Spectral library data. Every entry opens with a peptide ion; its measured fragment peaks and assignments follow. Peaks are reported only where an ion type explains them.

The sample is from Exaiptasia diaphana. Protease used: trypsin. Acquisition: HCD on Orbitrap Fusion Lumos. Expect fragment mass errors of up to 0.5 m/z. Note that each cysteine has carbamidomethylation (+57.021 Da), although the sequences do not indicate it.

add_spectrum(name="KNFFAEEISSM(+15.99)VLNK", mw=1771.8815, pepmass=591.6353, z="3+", masses=[120.1, 147.1, 215.1, 261.1, 537.2, 707.3, 737.3, 794.3, 795.4, 866.3, 867.3], heights=[100, 44, 50, 38, 38, 44, 42, 99, 46, 85, 53], annotation=["imm(F)", "y1", "a2", "y2", "b4", "y6", "b6", "y7", "y7 isotope", "b7", "b7 isotope"])
How sure: 0.99